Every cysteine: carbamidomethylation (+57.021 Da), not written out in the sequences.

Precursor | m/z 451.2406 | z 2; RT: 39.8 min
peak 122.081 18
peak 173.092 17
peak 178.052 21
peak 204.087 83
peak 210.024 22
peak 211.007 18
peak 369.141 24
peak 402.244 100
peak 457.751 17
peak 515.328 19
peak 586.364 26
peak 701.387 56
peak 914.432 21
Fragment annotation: 402.244 y_3; 515.328 y_4; 586.364 y_5; 701.387 y_6; 369.141 b_4-H2O; 173.092 a_2
Call: EADAILNR
Probability: 99%
PTMs: none
Formula: C37H64N12O14
Mass error: +0.2 ppm
Explained intensity: 55%
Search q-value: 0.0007
Protein: Transcription termination/antitermination protein NusG (nusG, Q9KV35)
Location: 107-114
Neutral mass: 900.467 Da

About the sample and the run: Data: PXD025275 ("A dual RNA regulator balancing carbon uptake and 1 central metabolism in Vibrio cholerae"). Taxon: Vibrio cholerae O1 biovar El Tor str. N16961. Recorded for this sample: material: cell lysate immunoprecipitate; genotype: wild type with empty vector control; treatment: anti-FLAG pull-down; medium: LB; time: mid-log phase. Protease used: trypsin. Run on Q Exactive Plus, fragmented with HCD.